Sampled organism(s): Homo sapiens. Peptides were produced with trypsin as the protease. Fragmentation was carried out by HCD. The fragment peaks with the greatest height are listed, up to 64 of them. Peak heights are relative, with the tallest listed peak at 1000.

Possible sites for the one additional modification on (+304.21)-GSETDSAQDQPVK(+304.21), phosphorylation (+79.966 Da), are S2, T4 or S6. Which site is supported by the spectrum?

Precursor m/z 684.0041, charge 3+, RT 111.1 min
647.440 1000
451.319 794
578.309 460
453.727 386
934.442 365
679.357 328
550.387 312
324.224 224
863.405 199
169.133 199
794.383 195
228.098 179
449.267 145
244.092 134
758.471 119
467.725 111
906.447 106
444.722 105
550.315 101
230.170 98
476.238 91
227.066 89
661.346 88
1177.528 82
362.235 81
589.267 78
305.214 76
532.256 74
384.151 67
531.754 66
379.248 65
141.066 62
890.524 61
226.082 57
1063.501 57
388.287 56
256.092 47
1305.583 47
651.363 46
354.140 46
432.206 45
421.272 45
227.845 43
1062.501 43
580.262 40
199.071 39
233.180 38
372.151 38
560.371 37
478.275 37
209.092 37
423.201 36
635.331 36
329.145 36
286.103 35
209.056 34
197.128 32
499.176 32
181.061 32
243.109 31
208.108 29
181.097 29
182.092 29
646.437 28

The answer is S6, corresponding to (+304.21)-GSETDS(+79.97)AQDQPVK(+304.21). S6 fits b4 at 679.357 and b5 at 794.383; the alternative, T4, fails to. For b3 at 578.309, b4 at 679.357 and b5 at 794.383, S6 gives a match and placement on S2 gives none.

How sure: high, 99%
Assigned peaks:
- PV-CO internal, 169.133
- PV internal, 197.128
- QD internal, 244.092
- intact tag, 305.214
- y3^2, 324.224
- b1, 362.235
- QDQ internal, 372.151
- a2, 421.272
- b2, 449.267
- y1, 451.319
- a3, 550.315
- y2, 550.387
- b3, 578.309
- y3, 647.440
- a4, 651.363
- b4-H2O, 661.346
- b4, 679.357
- y4-NH3, 758.471
- b5, 794.383
- b6-H3PO4, 863.405
- y5, 890.524
- b7-H3PO4, 934.442
- b8-H3PO4, 1062.501
- b9-H3PO4, 1177.528
- b10-H3PO4, 1305.583